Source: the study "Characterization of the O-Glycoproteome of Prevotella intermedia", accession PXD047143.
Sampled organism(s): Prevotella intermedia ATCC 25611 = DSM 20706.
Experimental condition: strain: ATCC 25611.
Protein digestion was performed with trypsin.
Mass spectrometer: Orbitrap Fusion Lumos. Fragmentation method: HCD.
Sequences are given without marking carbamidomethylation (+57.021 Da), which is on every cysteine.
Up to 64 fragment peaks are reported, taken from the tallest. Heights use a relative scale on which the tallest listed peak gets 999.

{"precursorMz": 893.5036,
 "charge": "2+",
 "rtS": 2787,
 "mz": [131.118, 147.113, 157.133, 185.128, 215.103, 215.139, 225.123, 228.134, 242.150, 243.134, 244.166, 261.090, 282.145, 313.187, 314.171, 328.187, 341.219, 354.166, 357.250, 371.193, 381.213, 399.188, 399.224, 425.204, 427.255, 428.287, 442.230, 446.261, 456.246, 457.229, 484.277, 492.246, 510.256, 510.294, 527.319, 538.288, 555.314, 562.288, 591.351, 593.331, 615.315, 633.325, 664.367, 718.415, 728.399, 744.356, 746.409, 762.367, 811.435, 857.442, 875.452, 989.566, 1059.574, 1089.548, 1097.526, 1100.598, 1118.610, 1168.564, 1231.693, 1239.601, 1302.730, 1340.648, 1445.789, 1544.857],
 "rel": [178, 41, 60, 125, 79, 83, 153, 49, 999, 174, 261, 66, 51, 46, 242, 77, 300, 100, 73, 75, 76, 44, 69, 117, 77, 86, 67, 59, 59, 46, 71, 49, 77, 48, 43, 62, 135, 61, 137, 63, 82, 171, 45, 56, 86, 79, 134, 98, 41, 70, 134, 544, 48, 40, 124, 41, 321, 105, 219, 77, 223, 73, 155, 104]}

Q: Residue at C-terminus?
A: K, lysine.

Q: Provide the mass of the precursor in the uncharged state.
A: The neutral mass is 1784.993 Da, from (m/z − 1.00728) × 2.

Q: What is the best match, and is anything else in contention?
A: LQVE[Methyl]AIEPTTVYALPK
ID confidence: 0.90

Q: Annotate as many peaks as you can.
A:
mz,ion
147.11,y1
157.13,internal AI-CO
185.13,internal AI
215.10,internal E[Methyl]A
215.14,internal VE[Methyl]-CO
225.12,b2-NH3
228.13,internal QV
242.15,b2
243.13,internal VE[Methyl]
244.17,y2
314.17,internal VE[Methyl]A
328.19,internal E[Methyl]AI
341.22,b3
357.25,y3
371.19,internal QVE[Methyl]
399.22,internal PTTV
427.26,internal VE[Methyl]AI
428.29,y4
442.23,internal QVE[Methyl]A
457.23,internal E[Methyl]AIE
484.28,b4
527.32,a5
538.29,b5-NH3
555.31,b5
562.29,internal PTTVY
591.35,y5
633.33,internal PTTVYA
989.57,y9
1100.60,y10-H2O
1118.61,y10
1231.69,y11
1302.73,y12
1445.79,y13
1544.86,y14

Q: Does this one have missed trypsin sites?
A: Zero missed sites.

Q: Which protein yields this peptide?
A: Crp/Fnr family transcriptional regulator (CLI71_08375, A0A0H5B0K2), residues 98 to 113.